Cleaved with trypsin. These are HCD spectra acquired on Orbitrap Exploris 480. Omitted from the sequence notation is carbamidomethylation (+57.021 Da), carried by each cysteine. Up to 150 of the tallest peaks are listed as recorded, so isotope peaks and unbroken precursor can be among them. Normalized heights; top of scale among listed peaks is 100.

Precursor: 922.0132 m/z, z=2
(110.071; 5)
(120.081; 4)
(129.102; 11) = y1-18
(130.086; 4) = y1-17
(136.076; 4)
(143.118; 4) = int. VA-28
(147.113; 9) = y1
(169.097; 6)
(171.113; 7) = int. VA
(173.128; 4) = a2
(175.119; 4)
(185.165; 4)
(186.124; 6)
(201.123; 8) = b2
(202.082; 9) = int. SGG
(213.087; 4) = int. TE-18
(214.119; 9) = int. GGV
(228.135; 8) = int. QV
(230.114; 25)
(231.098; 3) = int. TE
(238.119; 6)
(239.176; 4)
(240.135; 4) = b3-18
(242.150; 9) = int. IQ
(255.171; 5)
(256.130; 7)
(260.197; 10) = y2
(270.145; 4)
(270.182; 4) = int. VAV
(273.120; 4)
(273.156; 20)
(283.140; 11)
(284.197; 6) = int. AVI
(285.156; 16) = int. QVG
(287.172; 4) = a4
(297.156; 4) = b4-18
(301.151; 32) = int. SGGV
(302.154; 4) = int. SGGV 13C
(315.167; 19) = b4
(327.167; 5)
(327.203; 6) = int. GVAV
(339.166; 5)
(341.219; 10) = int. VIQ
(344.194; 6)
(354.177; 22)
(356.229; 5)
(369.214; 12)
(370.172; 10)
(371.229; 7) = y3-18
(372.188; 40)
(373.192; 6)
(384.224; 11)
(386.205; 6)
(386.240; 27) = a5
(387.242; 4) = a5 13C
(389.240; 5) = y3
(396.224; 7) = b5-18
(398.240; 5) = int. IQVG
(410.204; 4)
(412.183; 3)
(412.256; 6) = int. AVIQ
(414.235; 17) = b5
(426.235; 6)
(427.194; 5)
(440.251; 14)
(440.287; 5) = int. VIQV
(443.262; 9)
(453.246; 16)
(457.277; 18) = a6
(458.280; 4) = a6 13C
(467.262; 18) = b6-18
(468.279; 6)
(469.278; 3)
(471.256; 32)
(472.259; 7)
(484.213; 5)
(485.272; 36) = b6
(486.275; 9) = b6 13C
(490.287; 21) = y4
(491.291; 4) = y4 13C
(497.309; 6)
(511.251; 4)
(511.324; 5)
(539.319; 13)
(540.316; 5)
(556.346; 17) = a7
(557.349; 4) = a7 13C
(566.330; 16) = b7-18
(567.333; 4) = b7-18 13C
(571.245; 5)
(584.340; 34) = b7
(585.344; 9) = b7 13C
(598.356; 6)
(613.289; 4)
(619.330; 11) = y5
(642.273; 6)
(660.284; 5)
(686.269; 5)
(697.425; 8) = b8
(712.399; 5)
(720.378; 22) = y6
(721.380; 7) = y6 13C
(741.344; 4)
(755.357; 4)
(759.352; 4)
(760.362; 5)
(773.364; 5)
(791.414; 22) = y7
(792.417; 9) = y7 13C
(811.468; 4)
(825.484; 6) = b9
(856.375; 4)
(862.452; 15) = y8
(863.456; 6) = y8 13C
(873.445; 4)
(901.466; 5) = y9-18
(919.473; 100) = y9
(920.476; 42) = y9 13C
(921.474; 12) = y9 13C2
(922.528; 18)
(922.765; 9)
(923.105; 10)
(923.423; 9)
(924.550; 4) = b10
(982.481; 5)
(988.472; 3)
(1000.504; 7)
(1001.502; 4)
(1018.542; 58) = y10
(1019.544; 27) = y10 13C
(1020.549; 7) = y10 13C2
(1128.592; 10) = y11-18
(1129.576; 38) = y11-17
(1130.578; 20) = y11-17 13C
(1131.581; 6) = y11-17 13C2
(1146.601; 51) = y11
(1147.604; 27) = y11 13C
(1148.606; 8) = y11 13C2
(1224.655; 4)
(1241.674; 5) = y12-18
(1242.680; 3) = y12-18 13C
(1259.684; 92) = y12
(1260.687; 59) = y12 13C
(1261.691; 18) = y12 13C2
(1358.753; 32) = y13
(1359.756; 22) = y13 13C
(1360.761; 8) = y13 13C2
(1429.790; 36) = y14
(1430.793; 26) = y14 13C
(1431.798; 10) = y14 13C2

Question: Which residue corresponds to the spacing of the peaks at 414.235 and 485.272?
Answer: Gap 71.037: alanine (A), residue mass 71.037.

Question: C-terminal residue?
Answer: Lysine, symbol K.

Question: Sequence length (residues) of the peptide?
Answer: 19 amino acid residues.

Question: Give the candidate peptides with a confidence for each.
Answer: LSGGVAVIQVGAATETELK - confident, 99%

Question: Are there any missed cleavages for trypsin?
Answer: Missed cleavages: none.

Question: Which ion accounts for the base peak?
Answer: Identity of m/z 919.473: y9 - the last 9 residues (GAATETELK), charge 1+.

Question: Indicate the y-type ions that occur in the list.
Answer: y1, y2, y3, y4, y5, y6, y7, y8, y9, y10, y11, y12, y13 and y14.